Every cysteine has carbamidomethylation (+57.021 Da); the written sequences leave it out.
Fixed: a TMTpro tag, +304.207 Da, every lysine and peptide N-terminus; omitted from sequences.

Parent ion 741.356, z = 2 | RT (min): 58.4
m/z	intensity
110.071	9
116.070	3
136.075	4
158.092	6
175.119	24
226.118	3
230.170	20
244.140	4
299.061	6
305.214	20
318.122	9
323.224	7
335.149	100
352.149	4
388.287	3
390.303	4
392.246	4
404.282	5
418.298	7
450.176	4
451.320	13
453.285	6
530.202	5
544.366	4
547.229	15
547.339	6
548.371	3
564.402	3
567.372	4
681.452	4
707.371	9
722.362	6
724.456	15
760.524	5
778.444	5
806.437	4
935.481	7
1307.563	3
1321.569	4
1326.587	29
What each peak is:
y1-NH3 158.092
y1 175.119
cleaved tag 305.214
y2-NH3 318.122
y2 335.149
a1 390.303
b1 418.298
y3 450.176
y4-NH3 530.202
y4 547.229
b2 547.339
b3 707.371
a4 778.444
b4 806.437
b5 935.481
Best hit: LECVEPN(deam)CR
Certainty: 0.99
Competing matches: none in contention
Modified residues: deamidation on N7; Molecular formula: C54[13C]7H101N15[15N]2O21S2; Bonds covered: 8 of 8; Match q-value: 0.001; Source protein: Large ribosomal subunit protein eL42 (Rpl36a, P83882); Location: 70-78; Protein's organism: Mus musculus; Observed mass: 1480.697 Da; Stretches of unproven order: none

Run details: The sample analysed here came from Mus musculus. Sample details: material: chondrocytes; extract: total protein (unenriched); fraction: 02. Digest: trypsin. The spectra were recorded on Orbitrap Fusion Lumos.